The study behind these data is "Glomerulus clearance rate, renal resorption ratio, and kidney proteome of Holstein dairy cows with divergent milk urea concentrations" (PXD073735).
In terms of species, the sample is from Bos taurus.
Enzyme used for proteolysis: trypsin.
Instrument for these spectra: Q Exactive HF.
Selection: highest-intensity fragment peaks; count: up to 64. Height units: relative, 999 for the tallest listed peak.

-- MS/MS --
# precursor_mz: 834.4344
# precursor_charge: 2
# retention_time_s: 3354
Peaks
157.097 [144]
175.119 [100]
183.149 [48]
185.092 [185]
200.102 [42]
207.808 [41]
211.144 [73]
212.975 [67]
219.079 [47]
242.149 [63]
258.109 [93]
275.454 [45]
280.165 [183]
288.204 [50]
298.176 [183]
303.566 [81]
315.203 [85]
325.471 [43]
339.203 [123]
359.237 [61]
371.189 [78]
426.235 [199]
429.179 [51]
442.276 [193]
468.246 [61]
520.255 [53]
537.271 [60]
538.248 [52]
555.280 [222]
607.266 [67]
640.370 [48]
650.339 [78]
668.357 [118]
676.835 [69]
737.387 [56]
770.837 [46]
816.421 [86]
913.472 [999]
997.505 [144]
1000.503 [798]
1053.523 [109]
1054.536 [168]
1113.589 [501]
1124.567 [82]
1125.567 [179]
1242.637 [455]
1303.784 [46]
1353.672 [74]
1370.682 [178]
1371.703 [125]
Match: SPLQELSPAQEEALR
Posterior probability: 0.99
Elemental formula: C71H118N20O26
Precursor mass error: +1.0 ppm
Matched intensity: 76%
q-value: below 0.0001
From protein: 4-hydroxy-2-oxoglutarate aldolase, mitochondrial (HOGA1, Q0P5I5)
Measured neutral mass: 1666.854 Da
Labelled peaks:
mz,ion
175.119,y_1
288.204,y_2
359.237,y_3
816.421,y_7
913.472,y_8
1000.503,y_9
1113.589,y_10
1242.637,y_11
1370.682,y_12
185.092,b_2
298.176,b_3
426.235,b_4
555.280,b_5
668.357,b_6
1353.672,y_12-NH3
676.835,y_12-H2O^2
280.165,b_3-H2O
537.271,b_5-H2O
538.248,b_5-NH3
737.387,b_7-H2O
157.097,a_2
640.370,a_6
183.149,internal-PL-CO
200.102,internal-AQ
211.144,internal-PL
242.149,internal-LQ
258.109,internal-QE
339.203,internal-PLQ
371.189,internal-LQE
468.246,internal-PLQE